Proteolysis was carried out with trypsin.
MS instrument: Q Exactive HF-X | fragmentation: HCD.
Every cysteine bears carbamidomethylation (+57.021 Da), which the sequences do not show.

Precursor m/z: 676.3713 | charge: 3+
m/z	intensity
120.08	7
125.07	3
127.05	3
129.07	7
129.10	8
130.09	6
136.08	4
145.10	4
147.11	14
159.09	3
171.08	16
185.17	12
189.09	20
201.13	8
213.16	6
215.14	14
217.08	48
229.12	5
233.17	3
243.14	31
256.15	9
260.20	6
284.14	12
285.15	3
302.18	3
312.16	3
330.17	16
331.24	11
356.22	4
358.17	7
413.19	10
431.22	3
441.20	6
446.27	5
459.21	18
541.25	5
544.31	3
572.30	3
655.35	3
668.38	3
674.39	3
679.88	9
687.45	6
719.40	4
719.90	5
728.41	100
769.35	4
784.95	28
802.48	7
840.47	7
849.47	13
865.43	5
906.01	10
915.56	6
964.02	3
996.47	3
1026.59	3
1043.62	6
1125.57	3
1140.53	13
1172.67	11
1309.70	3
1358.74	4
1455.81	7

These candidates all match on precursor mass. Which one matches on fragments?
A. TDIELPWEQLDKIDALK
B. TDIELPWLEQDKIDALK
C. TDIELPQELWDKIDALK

The peptide is TDIELPWEQLDKIDALK (A).

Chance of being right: 99%
Fragment matches:
m/z 129.10: y1-H2O
m/z 130.09: y1-NH3
m/z 147.11: y1
m/z 159.09: immonium W
m/z 189.09: a2
m/z 201.13: internal DI-CO
m/z 215.14: internal IE-CO
m/z 217.08: b2
m/z 229.12: internal DI
m/z 243.14: internal IE
m/z 260.20: y2
m/z 302.18: a3
m/z 312.16: b3-H2O
m/z 330.17: b3
m/z 331.24: y3
m/z 356.22: internal IEL
m/z 358.17: internal DIE
m/z 413.19: internal PWE
m/z 431.22: a4
m/z 441.20: b4-H2O
m/z 446.27: y4
m/z 459.21: b4
m/z 541.25: internal PWEQ
m/z 544.31: a5
m/z 572.30: b5
m/z 679.88: y11^2
m/z 687.45: y6
m/z 719.40: y12-H2O^2
m/z 719.90: y12-NH3^2
m/z 728.41: y12^2
m/z 784.95: y13^2
m/z 802.48: y7
m/z 840.47: y14-H2O^2
m/z 849.47: y14^2
m/z 906.01: y15^2
m/z 915.56: y8
m/z 1026.59: y9-NH3
m/z 1043.62: y9
m/z 1172.67: y10
m/z 1358.74: y11
m/z 1455.81: y12